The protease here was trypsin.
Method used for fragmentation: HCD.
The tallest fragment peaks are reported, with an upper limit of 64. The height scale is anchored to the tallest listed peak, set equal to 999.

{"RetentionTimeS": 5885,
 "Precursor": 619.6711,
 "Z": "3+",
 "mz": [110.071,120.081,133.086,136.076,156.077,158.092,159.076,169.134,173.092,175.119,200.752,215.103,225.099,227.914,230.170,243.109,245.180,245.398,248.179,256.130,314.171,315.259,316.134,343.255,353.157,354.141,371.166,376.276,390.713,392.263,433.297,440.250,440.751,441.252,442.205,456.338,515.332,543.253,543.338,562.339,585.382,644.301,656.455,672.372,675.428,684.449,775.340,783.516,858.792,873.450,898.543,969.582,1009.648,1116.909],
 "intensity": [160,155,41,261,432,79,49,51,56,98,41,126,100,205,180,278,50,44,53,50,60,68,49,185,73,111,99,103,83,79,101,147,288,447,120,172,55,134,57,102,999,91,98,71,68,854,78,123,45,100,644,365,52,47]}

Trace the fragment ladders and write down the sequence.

The 3+ precursor ion, m/z 619.6711, has neutral mass 1855.991 Da.

y series | from C-terminus | start H2O + H+ (19.018):
y1 156.077: +137.059 = H
y2 243.109: +87.032 = S
y3 371.166: +128.057 = Q
y4 442.205: +71.039 = A
y5 543.253: +101.048 = T
y6 644.301: +101.048 = T
y7 775.340: +131.039 = M
Final y -> MH+: 1081.66 = an open gap

b-ion series, N-terminus onward, starting at 1.007 (a proton):
b1 343.255: +342.248 = L/I with the terminal +229.16
b2 456.338: +113.083 = L/I
b3 585.382: +129.044 = E
b4 684.449: +99.067 = V
b5 783.516: +99.067 = V
b6 898.543: +115.027 = D
b7 969.582: +71.039 = A

Across the two ladders, b 969.582 to the complement of y 775.340: 113.08 = L/I

The peptide comes out as [TMT6plex]-IIEVVDAIMTTAQSH, calculated mass 1855.992 Da. Telling L from I takes more than these masses.

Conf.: almost certain, 99%
Interpreted peaks: 110.071 [imm. H], 156.077 [y1], 173.092 [internal-TA], 215.103 [internal-VD], 225.099 [y2-H2O], 230.170 [intact tag], 243.109 [y2], 314.171 [internal-VVD], 315.259 [a1], 343.255 [b1], 353.157 [y3-H2O], 354.141 [y3-NH3], 371.166 [y3], 442.205 [y4], 456.338 [b2], 543.253 [y5], 585.382 [b3], 644.301 [y6], 656.455 [a4], 684.449 [b4], 775.340 [y7], 783.516 [b5], 898.543 [b6], 969.582 [b7]